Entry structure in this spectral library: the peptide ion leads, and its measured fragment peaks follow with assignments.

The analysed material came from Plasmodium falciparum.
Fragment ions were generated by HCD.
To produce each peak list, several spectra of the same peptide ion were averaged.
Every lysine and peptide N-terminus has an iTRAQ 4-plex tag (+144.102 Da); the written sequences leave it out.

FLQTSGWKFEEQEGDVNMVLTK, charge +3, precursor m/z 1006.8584
392.264 / 1000 = y2
505.350 / 894 = y3
291.216 / 859 = y1
292.179 / 688 = b1
145.109 / 645 = tag ion
533.322 / 640 = b3
1036.008 / 588 = b15(2+)
604.417 / 409 = y4
849.502 / 403 = y6
618.854 / 382 = b8(2+)
405.263 / 372 = b2
756.911 / 347 = b10(2+)
821.431 / 343 = b11(2+)
885.461 / 319 = b12(2+)
1142.562 / 312 = b17(2+)
1000.857 / 264 = p-18(3+)
948.569 / 263 = y7
985.133 / 253
1243.633 / 239 = y19(2+)
949.982 / 234 = b13(2+)
1120.624 / 231 = y9
735.459 / 217 = y5
264.184 / 213 = a1
616.359 / 189 = b4-18
1437.746 / 184
1085.542 / 181 = b16(2+)
692.389 / 175 = b9(2+)
1193.111 / 168 = y18(2+)
634.370 / 160 = b4
1364.204 / 151 = y21(2+)
554.312 / 136
1028.030 / 131
228.183 / 123
1249.662 / 117 = y10
936.497 / 114
1299.149 / 114 = y20-17(2+)
1208.083 / 111 = b18(2+)
984.804 / 110
1307.662 / 106 = y20(2+)
173.520 / 106
345.160 / 104 = internal VNM
1134.056 / 99 = b17-17(2+)
778.423 / 98 = b6
110.072 / 96
1149.591 / 93 = y17(2+)
717.376 / 91
871.963 / 89
604.856 / 89
422.290 / 84
978.494 / 84 = b14(2+)
704.388 / 79
1355.683 / 77 = b21-18(2+)
871.458 / 75
1000.517 / 74
980.497 / 73
136.076 / 72
742.912 / 72
1026.999 / 71 = b15-18(2+)
407.241 / 67
1063.596 / 66 = y8
800.414 / 65
1092.597 / 65
721.406 / 64 = b5
1121.073 / 63 = y16(2+)
Certainty: 99%